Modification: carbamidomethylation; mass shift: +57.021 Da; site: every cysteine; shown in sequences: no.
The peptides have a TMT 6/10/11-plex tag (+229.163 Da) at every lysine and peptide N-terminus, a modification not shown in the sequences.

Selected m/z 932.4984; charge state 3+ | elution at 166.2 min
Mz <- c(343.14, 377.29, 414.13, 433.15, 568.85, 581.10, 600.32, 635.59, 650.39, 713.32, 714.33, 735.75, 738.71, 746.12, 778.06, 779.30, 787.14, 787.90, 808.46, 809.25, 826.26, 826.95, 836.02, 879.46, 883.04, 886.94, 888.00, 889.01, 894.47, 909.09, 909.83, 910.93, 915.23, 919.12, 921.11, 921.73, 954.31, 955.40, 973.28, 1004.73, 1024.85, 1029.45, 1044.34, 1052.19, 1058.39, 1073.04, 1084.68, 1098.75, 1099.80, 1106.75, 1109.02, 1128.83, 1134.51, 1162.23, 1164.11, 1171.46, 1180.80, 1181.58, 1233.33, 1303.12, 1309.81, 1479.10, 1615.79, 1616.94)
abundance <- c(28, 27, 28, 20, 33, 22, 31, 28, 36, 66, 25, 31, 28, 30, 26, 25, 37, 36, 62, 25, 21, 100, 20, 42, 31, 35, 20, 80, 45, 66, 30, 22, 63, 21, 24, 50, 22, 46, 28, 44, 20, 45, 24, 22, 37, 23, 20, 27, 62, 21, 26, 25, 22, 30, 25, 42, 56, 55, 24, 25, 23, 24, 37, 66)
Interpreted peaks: 1615.79 (y(14)), 808.46 (y(14)^2), 921.73 (y(16)^2), 1098.75 (y(19)^2), 1233.33 (y(22)^2), 600.32 (b(4)), 713.32 (b(5)), 826.26 (b(6)), 1180.80 (b(9)), 909.09 (b(14)^2), 973.28 (b(16)^2), 1029.45 (b(17)^2), 1058.39 (b(18)^2), 1106.75 (b(19)^2), 1171.46 (b(20)^2), 826.95 (b(21)^3), 889.01 (b(22)^3), 714.33 (b(5) M+1)
Peptide call: TPGDLLQLLPLCHEAGLGPEHWL
ID confidence: confident, 99%
Monoisotopic mass: 2794.4679 Da
Precursor mass error: +2.0 ppm
Explained intensity: 37%
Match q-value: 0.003
Protein's organism: Paratrimastix pyriformis
Specificity: one end was not made by the enzyme
Residues whose order the peaks leave open: P2-D4, P10-E14, A15-G16

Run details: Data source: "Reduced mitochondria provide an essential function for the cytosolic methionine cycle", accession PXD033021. The specimen is from Paratrimastix pyriformis. Sample conditions: material: cells; tmt channels: differential centrifugation subcellular fractions (LOPIT). For digestion, trypsin was used. The spectra come from Orbitrap Fusion, and fragmentation was by CID. Fragment m/z values are accurate only to about 0.5.